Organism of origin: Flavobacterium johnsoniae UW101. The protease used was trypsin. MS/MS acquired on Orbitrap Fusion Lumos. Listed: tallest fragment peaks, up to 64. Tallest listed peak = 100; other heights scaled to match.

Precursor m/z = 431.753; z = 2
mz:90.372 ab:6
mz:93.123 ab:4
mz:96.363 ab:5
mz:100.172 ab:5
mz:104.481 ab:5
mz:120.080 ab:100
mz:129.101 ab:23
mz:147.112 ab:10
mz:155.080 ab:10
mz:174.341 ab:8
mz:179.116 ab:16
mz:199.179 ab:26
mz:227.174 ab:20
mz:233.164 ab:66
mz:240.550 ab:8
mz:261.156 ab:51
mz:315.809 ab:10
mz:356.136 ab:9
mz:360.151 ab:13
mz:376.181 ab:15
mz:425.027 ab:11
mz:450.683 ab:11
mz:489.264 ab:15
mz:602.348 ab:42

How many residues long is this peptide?
7 residues.

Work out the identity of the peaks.
- 120.080: imm F
- 233.164: a_2
- 261.156: b_2
- 602.348: b_5
- 199.179: int LL-CO
- 129.101: y_1-H2O
- 227.174: int LL
- 376.181: y_3
- 489.264: y_4
- 147.112: y_1

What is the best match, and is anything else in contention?
* FLLLDNK (prob. 99%)

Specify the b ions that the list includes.
b2 and b5.

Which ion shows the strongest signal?
The ion observed at m/z 120.080 is imm F. It represents the immonium ion of phenylalanine.